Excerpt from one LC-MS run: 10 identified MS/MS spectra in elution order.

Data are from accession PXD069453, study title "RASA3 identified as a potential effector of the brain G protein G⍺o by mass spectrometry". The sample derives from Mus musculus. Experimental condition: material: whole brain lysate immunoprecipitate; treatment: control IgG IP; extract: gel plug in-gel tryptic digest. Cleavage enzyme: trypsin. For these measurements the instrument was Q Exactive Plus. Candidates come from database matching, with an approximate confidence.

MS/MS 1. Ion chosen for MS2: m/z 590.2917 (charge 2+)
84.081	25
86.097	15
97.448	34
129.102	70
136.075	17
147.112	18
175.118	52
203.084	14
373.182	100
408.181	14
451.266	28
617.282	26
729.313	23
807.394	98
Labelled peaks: y1 175.118, y3 451.266, y7 807.394, b3 373.182, b7 729.313, imm(L/I) 86.097, imm(Y) 136.075
Best candidate: RTDPSGDYIR [90%]
Chemical formula: C49H78N16O18
Mass error: +0.7 ppm
Intensity explained: 62%
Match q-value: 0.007
Source protein: Cryptochrome-2 (Cry2, Q9R194)
Observed mass: 1178.569 Da

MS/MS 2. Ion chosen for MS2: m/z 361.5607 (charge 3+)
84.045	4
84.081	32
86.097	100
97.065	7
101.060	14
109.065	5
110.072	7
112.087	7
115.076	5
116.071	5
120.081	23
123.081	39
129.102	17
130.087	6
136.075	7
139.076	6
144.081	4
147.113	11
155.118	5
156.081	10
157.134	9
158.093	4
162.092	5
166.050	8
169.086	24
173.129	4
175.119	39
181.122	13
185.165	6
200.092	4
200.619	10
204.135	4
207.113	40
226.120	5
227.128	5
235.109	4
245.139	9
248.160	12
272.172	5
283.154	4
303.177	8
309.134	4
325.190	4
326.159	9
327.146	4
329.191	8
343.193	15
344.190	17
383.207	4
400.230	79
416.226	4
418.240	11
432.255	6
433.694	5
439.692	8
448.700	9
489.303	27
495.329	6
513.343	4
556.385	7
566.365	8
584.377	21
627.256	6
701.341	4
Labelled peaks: y1 175.119, y2 303.177, y3 400.230, y3 2+ 200.619, b5 513.343, b6 584.377, y1-NH3 158.093, y3-NH3 383.207, b5-H2O 495.329, b6-H2O 566.365, a6 556.385, int. VPQ 325.190, imm(Q-NH3) 84.045, imm(K-NH3) 84.081, imm(L/I) 86.097, imm(R-NH3) 112.087
Best candidate: KLIGTAVPQR [99%]
Chemical formula: C48H87N15O13
Mass error: -0.5 ppm
Intensity explained: 42%
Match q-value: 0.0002
Source protein: Microtubule-associated protein RP/EB family member 3 (Mapre3, Q6PER3)
Observed mass: 1081.660 Da

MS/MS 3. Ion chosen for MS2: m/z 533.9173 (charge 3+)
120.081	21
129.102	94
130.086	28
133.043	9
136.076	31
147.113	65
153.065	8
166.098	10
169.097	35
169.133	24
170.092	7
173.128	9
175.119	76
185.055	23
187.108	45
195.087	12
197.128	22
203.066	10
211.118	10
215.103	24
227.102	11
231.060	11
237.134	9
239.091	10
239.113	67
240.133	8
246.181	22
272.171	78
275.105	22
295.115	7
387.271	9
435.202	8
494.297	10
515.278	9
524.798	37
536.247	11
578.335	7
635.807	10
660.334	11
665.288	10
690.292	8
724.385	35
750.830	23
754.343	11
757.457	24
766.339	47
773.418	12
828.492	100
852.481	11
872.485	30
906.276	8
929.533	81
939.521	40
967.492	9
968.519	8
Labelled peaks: y1 147.113, y2 246.181, y4 494.297, y6 724.385, y7 852.481, y11 2+ 635.807, y13 2+ 750.830, b2 215.103, y1-H2O 129.102, y1-NH3 130.086, a2 187.108, imm(F) 120.081
Best candidate: VDDSSEDKTEFTVK [99%]
Chemical formula: C67H106N16O29
Mass error: -0.7 ppm
Intensity explained: 28%
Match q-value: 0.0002
Source protein: Alanine--tRNA ligase, cytoplasmic (Aars1, Q8BGQ7)
Observed mass: 1598.730 Da

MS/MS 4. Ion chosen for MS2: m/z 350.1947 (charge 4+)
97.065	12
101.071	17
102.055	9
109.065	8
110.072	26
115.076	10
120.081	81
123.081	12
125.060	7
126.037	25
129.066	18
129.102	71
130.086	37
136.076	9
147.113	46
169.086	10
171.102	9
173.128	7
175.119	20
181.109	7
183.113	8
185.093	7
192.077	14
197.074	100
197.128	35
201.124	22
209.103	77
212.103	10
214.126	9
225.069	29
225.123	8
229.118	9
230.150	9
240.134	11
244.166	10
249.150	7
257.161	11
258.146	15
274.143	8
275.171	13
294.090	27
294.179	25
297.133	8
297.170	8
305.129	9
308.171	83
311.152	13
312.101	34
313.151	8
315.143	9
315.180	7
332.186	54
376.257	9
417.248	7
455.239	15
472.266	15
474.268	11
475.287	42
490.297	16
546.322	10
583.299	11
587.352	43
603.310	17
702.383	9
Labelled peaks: y1 147.113, y3 376.257, y4 490.297, y5 587.352, y5 2+ 294.179, y6 702.383, y8 2+ 472.266, y8 3+ 315.180, b2 209.103, b3 308.171, b4 455.239, b5 583.299, y1-H2O 129.102, y1-NH3 130.086, a2 181.109, int. PNT 313.151, imm(Q) 101.071, imm(H) 110.072, imm(F) 120.081
Best candidate: AHVFQIDPNTKK [99%]
Chemical formula: C63H100N18O18
Mass error: +2.4 ppm
Intensity explained: 45%
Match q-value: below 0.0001
Source protein: Homer protein homolog 1 (Homer1, Q9Z2Y3)
Observed mass: 1396.750 Da

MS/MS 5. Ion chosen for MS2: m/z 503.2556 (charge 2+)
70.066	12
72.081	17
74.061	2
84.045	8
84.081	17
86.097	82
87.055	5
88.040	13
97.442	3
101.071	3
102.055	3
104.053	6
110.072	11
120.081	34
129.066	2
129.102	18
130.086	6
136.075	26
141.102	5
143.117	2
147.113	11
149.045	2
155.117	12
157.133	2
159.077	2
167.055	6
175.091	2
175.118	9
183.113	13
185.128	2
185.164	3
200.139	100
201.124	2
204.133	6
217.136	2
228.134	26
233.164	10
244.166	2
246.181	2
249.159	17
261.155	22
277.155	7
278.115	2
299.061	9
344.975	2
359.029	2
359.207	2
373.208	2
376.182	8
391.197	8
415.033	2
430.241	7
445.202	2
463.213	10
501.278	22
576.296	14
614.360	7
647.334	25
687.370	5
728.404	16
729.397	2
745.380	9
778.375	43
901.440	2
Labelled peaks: y1 147.113, y2 204.133, y3 261.155, y4 376.182, y5 463.213, y6 576.296, y7 647.334, y8 778.375, b2 228.134, y1-H2O 129.102, y1-NH3 130.086, y5-H2O 445.202, a1 87.055, a2 200.139, int. AL-CO 157.133, int. LS-H2O 183.113, int. AL 185.128, int. LS 201.124, imm(K-NH3) 84.081, imm(L/I) 86.097, imm(D) 88.040, imm(M) 104.053
Best candidate: NIMALSDGGK [99%]
Chemical formula: C41H72N12O15S
Mass error: +0.6 ppm
Intensity explained: 59%
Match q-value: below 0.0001
Source protein: Calbindin (Calb1, P12658)
Observed mass: 1004.497 Da

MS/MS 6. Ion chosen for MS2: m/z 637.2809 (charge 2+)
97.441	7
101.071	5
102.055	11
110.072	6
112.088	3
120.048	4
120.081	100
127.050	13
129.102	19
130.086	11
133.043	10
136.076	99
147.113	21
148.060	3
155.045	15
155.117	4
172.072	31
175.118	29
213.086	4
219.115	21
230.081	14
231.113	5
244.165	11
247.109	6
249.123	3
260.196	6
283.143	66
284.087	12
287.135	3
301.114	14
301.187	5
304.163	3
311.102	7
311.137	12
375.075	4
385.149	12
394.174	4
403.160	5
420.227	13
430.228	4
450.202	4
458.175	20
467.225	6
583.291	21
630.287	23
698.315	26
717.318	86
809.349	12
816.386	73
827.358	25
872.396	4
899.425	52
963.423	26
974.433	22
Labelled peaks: y1 175.118, y2 304.163, y3 467.225, y4 630.287, y5 717.318, y6 816.386, y7 963.423, b2 311.137, b3 458.175, y2-NH3 287.135, y3-NH3 450.202, y7-CH4SO 899.425, b3-CH4SO 394.174, a2 283.143, int. M(ox)V-CO 219.115, int. M(ox)V 247.109, imm(E) 102.055, imm(R-NH3) 112.088, imm(F) 120.081, imm(Y) 136.076
Best candidate: FYM(ox)VSYYER [99%]
Chemical formula: C60H80N12O17S
Mass error: -1.0 ppm
Intensity explained: 63%
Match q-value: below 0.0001
Source protein: WD repeat-containing protein 7 (Wdr7, Q920I9)
Observed mass: 1272.547 Da

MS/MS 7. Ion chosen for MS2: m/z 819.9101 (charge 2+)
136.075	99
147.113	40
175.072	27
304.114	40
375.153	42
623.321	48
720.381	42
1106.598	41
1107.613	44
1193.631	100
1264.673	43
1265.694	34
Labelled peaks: y1 147.113, y9 1106.598, y10 1193.631, y11 1264.673, b2 175.072, b3 304.114, b4 375.153
Best candidate: SSEAASGIQQC(cam)LFLK [90%]
Chemical formula: C70H115N19O24S
Mass error: -1.6 ppm
Intensity explained: 55%
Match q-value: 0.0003
Source protein: E3 ubiquitin-protein ligase TRIM32 (Trim32, Q8CH72)
Observed mass: 1637.806 Da

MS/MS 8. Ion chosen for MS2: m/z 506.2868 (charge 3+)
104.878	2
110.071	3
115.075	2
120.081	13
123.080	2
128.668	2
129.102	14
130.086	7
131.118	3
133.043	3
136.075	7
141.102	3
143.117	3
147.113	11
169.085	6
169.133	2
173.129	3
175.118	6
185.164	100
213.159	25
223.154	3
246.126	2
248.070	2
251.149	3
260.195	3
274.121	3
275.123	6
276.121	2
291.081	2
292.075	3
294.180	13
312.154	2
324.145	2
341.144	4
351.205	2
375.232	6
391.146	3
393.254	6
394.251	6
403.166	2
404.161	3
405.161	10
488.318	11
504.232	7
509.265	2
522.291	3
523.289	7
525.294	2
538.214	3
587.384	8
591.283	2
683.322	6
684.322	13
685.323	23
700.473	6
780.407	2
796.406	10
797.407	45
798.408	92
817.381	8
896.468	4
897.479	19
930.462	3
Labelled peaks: y1 175.118, y3 375.232, y4 488.318, y5 587.384, y6 700.473, b2 251.149, b6 591.283, b8 817.381, b9 930.462, a2 223.154, imm(H) 110.071
Best candidate: HLPGADPELVLLSR [90%]
Chemical formula: C68H113N19O20
Mass error: -1.6 ppm
Intensity explained: 10%
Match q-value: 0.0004
Source protein: Selenoprotein M (Selenom, Q8VHC3)
Observed mass: 1515.839 Da

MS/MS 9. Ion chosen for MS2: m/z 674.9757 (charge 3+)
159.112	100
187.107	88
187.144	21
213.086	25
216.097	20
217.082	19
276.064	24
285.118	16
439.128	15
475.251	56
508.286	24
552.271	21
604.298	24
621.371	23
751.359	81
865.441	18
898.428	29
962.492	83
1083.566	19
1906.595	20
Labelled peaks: y4 475.251, y5 604.298, y6 751.359, y7 898.428, b2 187.107, a2 159.112, int. SQ 216.097, int. C(cam)D 276.064, int. C(cam)DY 439.128
Best candidate: SVVSQSVC(cam)DYFFEAQEK [90%]
Chemical formula: C89H131N21O31S
Mass error: +0.6 ppm
Intensity explained: 60%
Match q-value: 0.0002
Source protein: AP-3 complex subunit mu-1 (Ap3m1, Q9JKC8)
Observed mass: 2021.905 Da

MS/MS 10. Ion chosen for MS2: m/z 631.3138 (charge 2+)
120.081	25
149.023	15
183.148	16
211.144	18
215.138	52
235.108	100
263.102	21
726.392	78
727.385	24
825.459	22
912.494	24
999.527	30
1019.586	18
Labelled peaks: y5 726.392, y6 825.459, y7 912.494, y8 999.527, b2 263.102, a2 235.108, imm(F) 120.081
Best candidate: DFSSVFQYLR [90%]
Chemical formula: C59H84N14O17
Mass error: -0.7 ppm
Intensity explained: 68%
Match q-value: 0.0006
Source protein: 3-hydroxyisobutyrate dehydrogenase, mitochondrial (Hibadh, Q99L13)
Observed mass: 1260.613 Da